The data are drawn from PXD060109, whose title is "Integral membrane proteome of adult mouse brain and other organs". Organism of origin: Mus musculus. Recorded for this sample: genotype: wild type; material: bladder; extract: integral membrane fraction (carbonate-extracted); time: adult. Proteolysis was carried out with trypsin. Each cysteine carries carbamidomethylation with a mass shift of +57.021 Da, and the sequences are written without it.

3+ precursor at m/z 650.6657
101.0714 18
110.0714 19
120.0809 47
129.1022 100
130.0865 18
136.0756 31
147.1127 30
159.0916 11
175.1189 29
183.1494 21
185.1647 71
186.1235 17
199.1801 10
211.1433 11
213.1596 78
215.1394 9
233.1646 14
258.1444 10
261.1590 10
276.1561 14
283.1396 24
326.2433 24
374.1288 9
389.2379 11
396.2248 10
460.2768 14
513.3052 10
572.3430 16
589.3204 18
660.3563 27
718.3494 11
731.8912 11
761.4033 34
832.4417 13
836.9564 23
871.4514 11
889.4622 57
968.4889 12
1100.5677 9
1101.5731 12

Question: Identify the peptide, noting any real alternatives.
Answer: VLLFSDGNSQGATAEAIEK
Confidence in the match: confident, 99%

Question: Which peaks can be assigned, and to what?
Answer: 101.07 [immonium Q]; 120.08 [immonium F]; 129.10 [y1-H2O]; 130.09 [y1-NH3]; 147.11 [y1]; 185.16 [a2]; 213.16 [b2]; 233.16 [internal LF-CO]; 258.14 [y2-H2O]; 261.16 [internal LF]; 276.16 [y2]; 326.24 [b3]; 374.13 [internal SDGN]; 389.24 [y3]; 460.28 [y4]; 589.32 [y5]; 660.36 [y6]; 761.40 [y7]; 832.44 [y8]; 871.45 [y9-H2O]; 889.46 [y9]

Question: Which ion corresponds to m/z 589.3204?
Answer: At m/z 589.3204 the ion is y5, which denotes the last 5 residues (EAIEK), charge 1+.